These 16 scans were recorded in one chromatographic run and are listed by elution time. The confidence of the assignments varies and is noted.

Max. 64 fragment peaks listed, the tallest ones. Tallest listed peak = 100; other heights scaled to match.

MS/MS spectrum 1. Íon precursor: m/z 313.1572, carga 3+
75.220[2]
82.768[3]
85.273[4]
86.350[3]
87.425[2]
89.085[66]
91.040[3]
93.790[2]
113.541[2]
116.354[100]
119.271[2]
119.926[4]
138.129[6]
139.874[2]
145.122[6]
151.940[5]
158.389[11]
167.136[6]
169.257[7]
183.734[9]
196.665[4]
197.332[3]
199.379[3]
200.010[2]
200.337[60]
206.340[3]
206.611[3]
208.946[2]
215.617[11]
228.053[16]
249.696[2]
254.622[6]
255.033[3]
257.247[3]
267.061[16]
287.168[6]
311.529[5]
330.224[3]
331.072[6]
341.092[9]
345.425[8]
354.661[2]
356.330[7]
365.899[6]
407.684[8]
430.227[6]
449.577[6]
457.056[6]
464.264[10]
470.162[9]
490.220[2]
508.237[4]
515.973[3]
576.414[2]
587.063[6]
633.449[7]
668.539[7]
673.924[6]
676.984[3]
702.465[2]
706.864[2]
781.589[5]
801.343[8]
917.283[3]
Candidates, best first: no reliable match

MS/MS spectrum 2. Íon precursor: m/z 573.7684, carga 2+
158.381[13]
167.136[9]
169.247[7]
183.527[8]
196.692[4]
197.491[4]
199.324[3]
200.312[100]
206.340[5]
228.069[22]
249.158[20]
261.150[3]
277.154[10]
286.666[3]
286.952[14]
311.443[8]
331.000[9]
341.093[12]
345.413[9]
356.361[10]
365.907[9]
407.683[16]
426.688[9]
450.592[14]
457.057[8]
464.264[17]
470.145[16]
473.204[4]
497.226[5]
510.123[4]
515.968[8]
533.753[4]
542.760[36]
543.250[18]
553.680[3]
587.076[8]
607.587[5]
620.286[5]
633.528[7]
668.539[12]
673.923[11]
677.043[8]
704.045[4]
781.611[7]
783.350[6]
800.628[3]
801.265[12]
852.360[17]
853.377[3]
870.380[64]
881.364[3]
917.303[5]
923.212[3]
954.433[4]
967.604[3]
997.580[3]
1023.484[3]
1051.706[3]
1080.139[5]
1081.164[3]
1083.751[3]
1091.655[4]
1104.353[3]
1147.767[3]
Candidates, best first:
* LYSYNQ(deam)ETK (very low, 25%)
* LYSYN(deam)QETK (very low, 20%)
These differ only in where the modification sits.
Fragment matches for the first candidate: 620.286 is y5 | 783.350 is y6 | 870.380 is y7 | 277.154 is b2 | 852.360 is y7-H2O | 426.688 is y7-H2O^2 | 881.364 is b7-H2O | 249.158 is a2

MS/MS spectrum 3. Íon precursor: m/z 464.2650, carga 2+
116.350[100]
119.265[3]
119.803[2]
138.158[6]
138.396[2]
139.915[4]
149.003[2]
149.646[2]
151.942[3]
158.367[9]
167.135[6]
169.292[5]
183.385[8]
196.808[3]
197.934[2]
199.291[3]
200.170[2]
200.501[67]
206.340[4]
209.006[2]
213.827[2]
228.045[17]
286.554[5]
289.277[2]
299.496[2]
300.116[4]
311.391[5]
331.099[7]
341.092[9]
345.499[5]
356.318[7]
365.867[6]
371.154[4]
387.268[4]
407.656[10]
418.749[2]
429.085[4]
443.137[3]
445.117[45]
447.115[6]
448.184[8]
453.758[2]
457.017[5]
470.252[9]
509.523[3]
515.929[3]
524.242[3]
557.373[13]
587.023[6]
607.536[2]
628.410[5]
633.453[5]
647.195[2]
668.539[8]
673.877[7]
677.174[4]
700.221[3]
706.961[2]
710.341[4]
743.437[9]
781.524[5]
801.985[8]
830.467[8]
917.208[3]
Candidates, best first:
* PSDAGIVIR (medium, 80%)
Fragment matches: 387.268 is y3 | 557.373 is y5 | 628.410 is y6 | 743.437 is y7 | 830.467 is y8 | 300.116 is b3 | 371.154 is b4

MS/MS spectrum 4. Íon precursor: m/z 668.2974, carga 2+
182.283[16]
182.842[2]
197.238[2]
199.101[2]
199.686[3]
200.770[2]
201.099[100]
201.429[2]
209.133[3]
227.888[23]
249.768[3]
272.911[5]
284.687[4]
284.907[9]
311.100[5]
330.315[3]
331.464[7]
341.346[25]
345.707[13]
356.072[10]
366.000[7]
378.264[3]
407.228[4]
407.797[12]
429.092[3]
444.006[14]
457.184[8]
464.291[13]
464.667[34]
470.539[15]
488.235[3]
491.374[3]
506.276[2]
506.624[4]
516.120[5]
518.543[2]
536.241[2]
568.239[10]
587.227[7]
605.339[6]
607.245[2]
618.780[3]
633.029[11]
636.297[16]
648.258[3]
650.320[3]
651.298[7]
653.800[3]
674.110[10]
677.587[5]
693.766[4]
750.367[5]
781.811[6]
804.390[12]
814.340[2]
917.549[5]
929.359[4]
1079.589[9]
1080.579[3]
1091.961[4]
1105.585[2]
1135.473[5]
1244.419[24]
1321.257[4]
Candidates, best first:
* TVC[+58.0055]SHVEN[+0.9840]M[+15.9949]IK (medium, 65%)
Fragment matches: 407.228 is y3 | 651.298 is y5 | 750.367 is y6 | 1135.473 is y9 | 568.239 is y9^2 | 814.340 is b7 | 929.359 is b8 | 536.241 is y9-CH4SO^2 | 636.297 is prec-CH4SO^2

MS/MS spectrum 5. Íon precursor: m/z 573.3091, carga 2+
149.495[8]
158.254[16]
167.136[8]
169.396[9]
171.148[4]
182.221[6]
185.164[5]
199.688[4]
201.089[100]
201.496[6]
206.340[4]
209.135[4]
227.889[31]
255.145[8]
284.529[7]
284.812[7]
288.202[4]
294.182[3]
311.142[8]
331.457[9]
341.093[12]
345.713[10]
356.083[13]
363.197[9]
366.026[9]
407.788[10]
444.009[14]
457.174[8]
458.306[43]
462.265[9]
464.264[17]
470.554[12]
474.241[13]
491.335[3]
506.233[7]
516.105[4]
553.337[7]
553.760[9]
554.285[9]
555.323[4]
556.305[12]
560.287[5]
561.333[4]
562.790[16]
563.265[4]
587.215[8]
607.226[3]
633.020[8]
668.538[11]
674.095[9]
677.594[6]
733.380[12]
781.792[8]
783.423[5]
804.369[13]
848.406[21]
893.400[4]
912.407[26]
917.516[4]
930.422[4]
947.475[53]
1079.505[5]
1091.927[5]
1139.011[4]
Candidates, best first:
* VVVDGN(deam)VVTSR (high, 98%)
Molecular formula: C48H84N14O18
Backbone bonds with an ion: 6 of 10
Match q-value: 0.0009
Fragment matches: 363.197 is y3 | 462.265 is y4 | 561.333 is y5 | 733.380 is y7 | 848.406 is y8 | 947.475 is y9 | 474.241 is y9^2 | 783.423 is b8 | 171.148 is a2

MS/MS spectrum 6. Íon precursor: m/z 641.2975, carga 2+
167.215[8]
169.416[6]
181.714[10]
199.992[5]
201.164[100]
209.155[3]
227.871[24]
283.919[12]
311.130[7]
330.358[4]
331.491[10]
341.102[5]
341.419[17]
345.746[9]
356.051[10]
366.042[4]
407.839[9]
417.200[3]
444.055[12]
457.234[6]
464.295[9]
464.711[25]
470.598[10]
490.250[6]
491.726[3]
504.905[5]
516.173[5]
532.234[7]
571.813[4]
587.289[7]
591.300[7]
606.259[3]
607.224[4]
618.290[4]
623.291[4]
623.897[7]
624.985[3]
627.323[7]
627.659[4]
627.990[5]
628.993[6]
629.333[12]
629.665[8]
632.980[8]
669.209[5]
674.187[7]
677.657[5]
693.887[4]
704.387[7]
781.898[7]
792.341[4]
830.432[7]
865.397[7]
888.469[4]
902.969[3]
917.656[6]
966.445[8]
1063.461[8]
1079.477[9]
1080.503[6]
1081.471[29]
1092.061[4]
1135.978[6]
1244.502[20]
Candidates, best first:
* SLDTC[+58.0055]LTQ[+0.9840]VDK (fairly high, 85%)
Fragment matches: 490.250 is y4 | 591.300 is y5 | 704.387 is y6 | 865.397 is y7 | 966.445 is y8 | 1081.471 is y9 | 417.200 is b4 | 792.341 is b7 | 1063.461 is y9-H2O | 532.234 is y9-H2O^2

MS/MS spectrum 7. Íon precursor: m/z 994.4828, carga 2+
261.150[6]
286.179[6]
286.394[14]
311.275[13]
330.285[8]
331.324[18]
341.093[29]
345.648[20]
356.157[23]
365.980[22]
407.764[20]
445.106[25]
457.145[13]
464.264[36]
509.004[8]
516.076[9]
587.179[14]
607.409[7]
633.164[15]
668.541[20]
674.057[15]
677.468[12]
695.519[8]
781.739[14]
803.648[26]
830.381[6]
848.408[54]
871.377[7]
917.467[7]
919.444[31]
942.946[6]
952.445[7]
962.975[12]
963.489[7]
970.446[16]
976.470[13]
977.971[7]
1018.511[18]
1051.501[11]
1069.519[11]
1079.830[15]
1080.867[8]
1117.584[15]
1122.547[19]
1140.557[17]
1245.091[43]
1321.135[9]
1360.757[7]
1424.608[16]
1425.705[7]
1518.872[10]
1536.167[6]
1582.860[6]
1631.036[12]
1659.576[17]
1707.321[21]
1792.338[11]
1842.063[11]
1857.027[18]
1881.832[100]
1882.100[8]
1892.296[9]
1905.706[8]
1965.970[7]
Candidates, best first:
* TYYAGSEVVVAGQ(deam)VDTATR (medium, 70%)
Fragment matches: 848.408 is y8 | 919.444 is y9 | 1018.511 is y10 | 1117.584 is y11 | 871.377 is b8 | 970.446 is b9 | 1069.519 is b10 | 1140.557 is b11 | 1425.705 is b14 | 952.445 is b9-H2O | 1051.501 is b10-H2O | 1122.547 is b11-H2O

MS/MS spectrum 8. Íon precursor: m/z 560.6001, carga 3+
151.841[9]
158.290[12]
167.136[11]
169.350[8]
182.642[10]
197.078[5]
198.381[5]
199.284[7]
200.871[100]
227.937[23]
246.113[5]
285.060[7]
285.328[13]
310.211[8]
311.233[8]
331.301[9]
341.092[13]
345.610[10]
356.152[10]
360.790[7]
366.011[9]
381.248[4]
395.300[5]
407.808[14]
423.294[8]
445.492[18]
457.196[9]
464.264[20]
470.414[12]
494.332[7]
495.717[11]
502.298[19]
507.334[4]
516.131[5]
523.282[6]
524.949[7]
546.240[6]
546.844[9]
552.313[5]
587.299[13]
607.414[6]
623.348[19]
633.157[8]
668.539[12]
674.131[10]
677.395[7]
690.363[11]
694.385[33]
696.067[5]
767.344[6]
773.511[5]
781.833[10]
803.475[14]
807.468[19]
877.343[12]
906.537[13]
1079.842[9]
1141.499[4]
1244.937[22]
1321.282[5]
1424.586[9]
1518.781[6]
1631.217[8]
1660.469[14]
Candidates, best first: unknown

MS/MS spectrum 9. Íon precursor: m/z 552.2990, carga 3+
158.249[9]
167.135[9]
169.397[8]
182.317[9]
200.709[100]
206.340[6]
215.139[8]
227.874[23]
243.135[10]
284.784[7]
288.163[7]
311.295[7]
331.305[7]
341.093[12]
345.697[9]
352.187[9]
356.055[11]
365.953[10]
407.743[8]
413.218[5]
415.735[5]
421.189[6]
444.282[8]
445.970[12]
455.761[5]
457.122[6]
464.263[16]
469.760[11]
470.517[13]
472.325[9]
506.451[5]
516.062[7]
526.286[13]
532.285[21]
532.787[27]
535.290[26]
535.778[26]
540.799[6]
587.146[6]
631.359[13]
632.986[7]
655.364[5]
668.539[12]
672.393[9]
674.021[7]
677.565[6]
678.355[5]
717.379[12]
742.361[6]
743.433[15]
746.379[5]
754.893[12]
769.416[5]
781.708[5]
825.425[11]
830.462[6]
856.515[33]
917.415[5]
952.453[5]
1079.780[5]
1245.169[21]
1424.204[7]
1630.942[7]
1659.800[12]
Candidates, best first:
* N(deam)IAHGALFLQ(deam)DNLVK (very low, 25%)
* N(deam)IAHGALFLQDN(deam)LVK (very low, 15%)
These differ only in where the modification sits.
Fragment matches for the first candidate: 717.379 is y6 | 830.462 is y7 | 415.735 is y7^2 | 678.355 is b7 | 825.425 is b8 | 413.218 is b8^2 | 469.760 is b9^2 | 754.893 is b14^2 | 746.379 is b14-NH3^2

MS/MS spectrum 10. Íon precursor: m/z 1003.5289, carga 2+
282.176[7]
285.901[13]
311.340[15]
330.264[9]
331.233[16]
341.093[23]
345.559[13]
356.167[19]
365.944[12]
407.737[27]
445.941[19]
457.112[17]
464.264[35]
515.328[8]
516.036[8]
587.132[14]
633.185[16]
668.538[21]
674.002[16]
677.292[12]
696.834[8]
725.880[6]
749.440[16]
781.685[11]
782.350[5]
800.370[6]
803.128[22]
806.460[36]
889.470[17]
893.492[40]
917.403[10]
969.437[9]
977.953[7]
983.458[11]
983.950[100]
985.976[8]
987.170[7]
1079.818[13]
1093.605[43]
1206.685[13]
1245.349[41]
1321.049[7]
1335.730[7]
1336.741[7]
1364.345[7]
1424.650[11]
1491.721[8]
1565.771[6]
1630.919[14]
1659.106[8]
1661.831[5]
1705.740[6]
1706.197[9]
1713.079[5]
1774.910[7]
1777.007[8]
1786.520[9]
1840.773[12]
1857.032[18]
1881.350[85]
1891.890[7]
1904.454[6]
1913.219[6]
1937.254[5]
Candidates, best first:
* IDLVDDQ(deam)ISLSGPHGIIGR (high, 99%)
Molecular formula: C87H144N24O30
Backbone bonds with an ion: 12 of 18
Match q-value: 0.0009
Fragment matches: 515.328 is y5 | 749.440 is y7 | 806.460 is y8 | 893.492 is y9 | 1093.605 is y11 | 1206.685 is y12 | 1335.730 is y13 | 725.880 is y14^2 | 1565.771 is y15 | 889.470 is y17^2 | 800.370 is b7 | 1491.721 is b14 | 1661.831 is b16 | 1774.910 is b17 | 782.350 is b7-H2O | 983.458 is b9-NH3 | 1336.741 is y13+i

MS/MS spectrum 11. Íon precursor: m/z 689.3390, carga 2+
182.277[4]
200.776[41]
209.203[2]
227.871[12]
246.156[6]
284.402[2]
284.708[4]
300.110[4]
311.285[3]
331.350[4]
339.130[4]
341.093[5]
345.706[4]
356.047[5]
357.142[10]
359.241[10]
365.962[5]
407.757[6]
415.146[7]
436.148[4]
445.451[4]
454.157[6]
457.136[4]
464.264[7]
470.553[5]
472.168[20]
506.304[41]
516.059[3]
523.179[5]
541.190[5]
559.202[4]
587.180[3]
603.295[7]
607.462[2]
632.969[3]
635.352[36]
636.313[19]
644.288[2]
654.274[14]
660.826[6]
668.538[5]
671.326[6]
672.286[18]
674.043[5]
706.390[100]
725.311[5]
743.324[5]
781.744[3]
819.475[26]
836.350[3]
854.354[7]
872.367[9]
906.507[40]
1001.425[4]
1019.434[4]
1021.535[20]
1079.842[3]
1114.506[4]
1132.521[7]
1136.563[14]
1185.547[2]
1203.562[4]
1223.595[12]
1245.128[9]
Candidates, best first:
* GPSDDSIAQ(deam)FLAR (high, 99%)
Molecular formula: C59H92N16O22
Backbone bonds with an ion: 12 of 12
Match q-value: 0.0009
Fragment matches: 246.156 is y2 | 359.241 is y3 | 635.352 is y5 | 706.390 is y6 | 819.475 is y7 | 906.507 is y8 | 1021.535 is y9 | 1136.563 is y10 | 1223.595 is y11 | 660.826 is y12^2 | 357.142 is b4 | 472.168 is b5 | 559.202 is b6 | 672.286 is b7 | 743.324 is b8 | 872.367 is b9 | 1019.434 is b10 | 1132.521 is b11 | 1203.562 is b12 | 603.295 is y11-H2O^2 | 339.130 is b4-H2O | 454.157 is b5-H2O | 541.190 is b6-H2O | 654.274 is b7-H2O | 725.311 is b8-H2O | 854.354 is b9-H2O | 1001.425 is b10-H2O | 1114.506 is b11-H2O | 1185.547 is b12-H2O | 644.288 is a7 | 415.146 is int PSDD

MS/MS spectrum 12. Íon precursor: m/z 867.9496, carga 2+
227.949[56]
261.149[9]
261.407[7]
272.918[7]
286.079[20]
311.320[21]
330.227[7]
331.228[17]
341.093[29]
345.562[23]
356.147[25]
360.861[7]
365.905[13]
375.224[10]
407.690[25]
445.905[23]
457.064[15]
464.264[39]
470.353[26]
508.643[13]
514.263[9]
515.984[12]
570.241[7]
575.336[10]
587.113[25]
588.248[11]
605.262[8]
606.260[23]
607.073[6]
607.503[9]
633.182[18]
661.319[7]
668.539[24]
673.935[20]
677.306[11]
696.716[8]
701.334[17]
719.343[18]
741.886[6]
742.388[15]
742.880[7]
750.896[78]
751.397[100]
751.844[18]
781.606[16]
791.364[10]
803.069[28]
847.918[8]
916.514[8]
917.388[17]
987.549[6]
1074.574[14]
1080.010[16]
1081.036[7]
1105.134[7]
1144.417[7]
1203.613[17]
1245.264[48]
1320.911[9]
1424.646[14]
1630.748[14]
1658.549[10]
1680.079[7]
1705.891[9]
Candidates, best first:
* SFPTVESANNLSLVEK (fairly high, 90%)
Molecular formula: C76H123N19O27
Backbone bonds with an ion: 7 of 15
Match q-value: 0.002
Fragment matches: 375.224 is y3 | 575.336 is y5 | 916.514 is y8 | 987.549 is y9 | 1074.574 is y10 | 1203.613 is y11 | 750.896 is y14^2 | 661.319 is b6 | 741.886 is y14-H2O^2 | 742.388 is y14-NH3^2 | 514.263 is b5-H2O | 751.397 is y14^2+i

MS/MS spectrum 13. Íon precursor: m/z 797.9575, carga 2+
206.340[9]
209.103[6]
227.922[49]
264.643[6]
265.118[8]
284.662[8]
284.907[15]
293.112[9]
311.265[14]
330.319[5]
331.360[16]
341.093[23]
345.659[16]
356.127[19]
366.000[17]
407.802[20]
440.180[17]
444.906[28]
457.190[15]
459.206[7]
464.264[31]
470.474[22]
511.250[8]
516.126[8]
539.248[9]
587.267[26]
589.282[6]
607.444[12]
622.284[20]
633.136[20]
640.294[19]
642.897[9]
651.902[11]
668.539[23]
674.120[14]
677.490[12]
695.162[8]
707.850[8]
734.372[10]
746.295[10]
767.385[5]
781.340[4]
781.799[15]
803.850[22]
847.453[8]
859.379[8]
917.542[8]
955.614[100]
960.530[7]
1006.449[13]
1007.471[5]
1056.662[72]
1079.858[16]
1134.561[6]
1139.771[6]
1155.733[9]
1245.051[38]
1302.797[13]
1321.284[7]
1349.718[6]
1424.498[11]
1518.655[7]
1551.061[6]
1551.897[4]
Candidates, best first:
* YEFVTPLTSLVVVK (fairly high, 85%)
Molecular formula: C77H123N15O21
Backbone bonds with an ion: 5 of 13
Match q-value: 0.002
Fragment matches: 955.614 is y9 | 1056.662 is y10 | 1155.733 is y11 | 1302.797 is y12 | 651.902 is y12^2 | 293.112 is b2 | 440.180 is b3 | 539.248 is b4 | 640.294 is b5 | 1349.718 is b12 | 642.897 is y12-H2O^2 | 622.284 is b5-H2O | 265.118 is a2 | 511.250 is a4

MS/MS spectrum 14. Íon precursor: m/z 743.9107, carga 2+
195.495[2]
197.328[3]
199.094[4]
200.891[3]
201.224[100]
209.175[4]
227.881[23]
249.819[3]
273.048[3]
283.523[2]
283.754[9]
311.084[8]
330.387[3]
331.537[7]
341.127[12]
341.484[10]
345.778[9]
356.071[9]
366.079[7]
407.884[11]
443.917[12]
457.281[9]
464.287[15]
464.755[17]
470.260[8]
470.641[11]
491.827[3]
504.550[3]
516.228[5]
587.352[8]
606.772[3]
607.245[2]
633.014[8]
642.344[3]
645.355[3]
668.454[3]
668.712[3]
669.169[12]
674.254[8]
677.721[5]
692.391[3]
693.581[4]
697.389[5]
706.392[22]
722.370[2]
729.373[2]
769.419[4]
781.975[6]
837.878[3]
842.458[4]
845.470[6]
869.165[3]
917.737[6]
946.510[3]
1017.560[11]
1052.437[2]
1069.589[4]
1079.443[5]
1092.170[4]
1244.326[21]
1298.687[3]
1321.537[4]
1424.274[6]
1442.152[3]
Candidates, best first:
* GLEGIATSLGGIGTAIG (fairly high, 90%)
Molecular formula: C64H111N17O23
Backbone bonds with an ion: 7 of 16
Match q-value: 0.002
Fragment matches: 645.355 is y8 | 845.470 is y10 | 946.510 is y11 | 1017.560 is y12 | 470.260 is b5 | 642.344 is b7 | 729.373 is b8 | 842.458 is b9 | 1069.589 is b12 | 1298.687 is b15

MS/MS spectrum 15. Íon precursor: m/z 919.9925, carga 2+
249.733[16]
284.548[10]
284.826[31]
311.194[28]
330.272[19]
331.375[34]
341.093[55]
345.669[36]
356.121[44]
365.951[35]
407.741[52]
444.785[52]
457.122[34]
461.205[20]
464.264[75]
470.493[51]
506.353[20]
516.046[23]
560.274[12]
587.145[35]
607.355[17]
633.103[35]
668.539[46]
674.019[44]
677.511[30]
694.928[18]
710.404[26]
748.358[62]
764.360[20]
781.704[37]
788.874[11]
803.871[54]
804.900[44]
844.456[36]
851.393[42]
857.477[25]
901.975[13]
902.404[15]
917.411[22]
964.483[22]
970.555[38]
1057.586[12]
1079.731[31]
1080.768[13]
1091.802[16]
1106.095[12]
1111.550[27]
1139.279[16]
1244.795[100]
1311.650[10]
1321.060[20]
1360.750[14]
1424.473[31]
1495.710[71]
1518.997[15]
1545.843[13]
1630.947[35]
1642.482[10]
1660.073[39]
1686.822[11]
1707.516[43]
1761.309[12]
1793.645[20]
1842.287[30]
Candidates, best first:
* VLLPDTAFISGFVMTLD (medium, 75%)
Fragment matches: 710.404 is b7 | 857.477 is b8 | 970.555 is b9 | 1057.586 is b10 | 1360.750 is b13 | 461.205 is y4-H2O | 560.274 is y5-H2O | 764.360 is y7-H2O | 851.393 is y8-H2O | 964.483 is y9-H2O | 1111.550 is y10-H2O | 1495.710 is y14-H2O

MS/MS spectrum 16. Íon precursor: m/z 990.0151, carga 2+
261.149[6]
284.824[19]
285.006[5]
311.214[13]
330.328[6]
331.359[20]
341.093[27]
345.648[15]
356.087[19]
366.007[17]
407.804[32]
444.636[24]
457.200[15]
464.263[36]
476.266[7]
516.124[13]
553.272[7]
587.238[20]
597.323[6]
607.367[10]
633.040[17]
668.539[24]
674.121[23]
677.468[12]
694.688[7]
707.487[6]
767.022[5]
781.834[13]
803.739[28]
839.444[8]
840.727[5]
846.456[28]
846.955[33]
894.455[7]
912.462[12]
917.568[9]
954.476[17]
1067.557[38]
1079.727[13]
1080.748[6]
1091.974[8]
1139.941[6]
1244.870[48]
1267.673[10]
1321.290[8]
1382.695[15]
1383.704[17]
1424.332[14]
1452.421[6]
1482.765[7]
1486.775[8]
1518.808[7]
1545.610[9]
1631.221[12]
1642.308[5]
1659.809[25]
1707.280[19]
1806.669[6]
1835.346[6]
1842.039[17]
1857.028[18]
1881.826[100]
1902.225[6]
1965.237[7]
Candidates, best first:
* GTEPIVDSIIN(deam)TYVETVK (fairly high, 90%)
Molecular formula: C88H143N19O32
Backbone bonds with an ion: 7 of 17
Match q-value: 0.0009
Fragment matches: 476.266 is y4 | 839.444 is y7 | 954.476 is y8 | 1067.557 is y9 | 1267.673 is y11 | 1382.695 is y12 | 846.456 is y15^2 | 597.323 is b6 | 912.462 is b9 | 894.455 is b9-H2O | 846.955 is y15^2+i | 1383.704 is y12+i

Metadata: Sample species: Bombyx mori. Proteins extracted, separated by SDS-PAGE, in-gel digested; peptides analysed by shotgun nanoflow LC-MS/MS on an Ettan MDLC system coupled to an LTQ-Orbitrap. Enzymatic digestion was performed using trypsin. Data acquired on LTQ Orbitrap.